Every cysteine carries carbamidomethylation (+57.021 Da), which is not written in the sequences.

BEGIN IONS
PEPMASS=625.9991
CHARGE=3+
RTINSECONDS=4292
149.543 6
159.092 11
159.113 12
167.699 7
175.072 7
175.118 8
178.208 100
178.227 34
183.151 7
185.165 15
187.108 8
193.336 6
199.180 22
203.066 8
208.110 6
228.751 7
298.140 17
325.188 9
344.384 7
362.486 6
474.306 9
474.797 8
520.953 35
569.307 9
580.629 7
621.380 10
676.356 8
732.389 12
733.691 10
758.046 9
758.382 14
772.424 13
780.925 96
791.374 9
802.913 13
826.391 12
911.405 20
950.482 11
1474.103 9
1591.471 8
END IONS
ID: DSLPLDKDNEKFLSVR (0.90)
Chemical formula: C82H134N22O28; Monoisotopic mass: 1874.9738 Da; Observed mass: 1874.975 Da
Peak identities:
y1+ 175.12
y4+ 474.31
y5+ 621.38
y12++ 732.39
y13++ 780.93
y13+++ 520.95
b2+ 203.07
b13++ 758.38
y13-NH3++ 772.42
b3-H2O+ 298.14
a2+ 175.07

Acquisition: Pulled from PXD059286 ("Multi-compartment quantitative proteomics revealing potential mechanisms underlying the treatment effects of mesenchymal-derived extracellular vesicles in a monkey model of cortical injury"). Sample organism: Macaca mulatta. The sample: material: depleted plasma; health: cortical injury of primary motor cortex; time: 14 days after injury (before second infusion). Digestion: trypsin. Fragmentation: HCD; instrument: Orbitrap Fusion Lumos.